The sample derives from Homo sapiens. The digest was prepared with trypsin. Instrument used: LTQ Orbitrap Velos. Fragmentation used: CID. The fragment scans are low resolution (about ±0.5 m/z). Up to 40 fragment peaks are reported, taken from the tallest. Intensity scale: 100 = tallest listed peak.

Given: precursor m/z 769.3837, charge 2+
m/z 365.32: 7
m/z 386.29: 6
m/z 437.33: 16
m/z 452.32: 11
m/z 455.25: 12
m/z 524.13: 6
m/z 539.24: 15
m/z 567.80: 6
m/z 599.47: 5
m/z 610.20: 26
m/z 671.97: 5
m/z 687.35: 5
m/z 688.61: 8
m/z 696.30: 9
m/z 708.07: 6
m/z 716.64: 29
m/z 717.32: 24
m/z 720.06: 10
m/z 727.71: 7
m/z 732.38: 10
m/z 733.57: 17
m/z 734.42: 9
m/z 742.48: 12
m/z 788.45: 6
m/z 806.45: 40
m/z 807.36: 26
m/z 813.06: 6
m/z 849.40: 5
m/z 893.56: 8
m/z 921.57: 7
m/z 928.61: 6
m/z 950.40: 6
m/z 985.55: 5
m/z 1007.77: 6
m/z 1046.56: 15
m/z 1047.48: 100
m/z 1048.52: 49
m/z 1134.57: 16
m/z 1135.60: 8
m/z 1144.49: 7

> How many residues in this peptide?
Length: 17 residues.

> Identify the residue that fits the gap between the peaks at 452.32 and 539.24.
gap=86.92; residue=serine (S); residue mass=87.03

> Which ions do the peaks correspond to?
365.32 y3, 452.32 y4, 539.24 y5, 610.20 y6, 806.45 y8, 893.56 y9, 950.40 y10, 1047.48 y11, 1134.57 y12, 567.80 y12^2, 732.38 b9, 928.61 b11, 788.45 y8-H2O, 386.29 b5-H2O, 807.36 y8 iso1, 1048.52 y11 iso1, 1135.60 y12 iso1

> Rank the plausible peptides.
1. AASSSSPGSPVASSPSR[Label:13C(6)], probability 99%

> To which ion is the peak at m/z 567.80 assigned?
Ion: y12^2. m/z: 567.80. Corresponds to the last 12 residues (SPGSPVASSPSR), charge 2+.

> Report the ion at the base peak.
Ion y11 is the peak at m/z 1047.48: the last 11 residues (PGSPVASSPSR), charge 1+.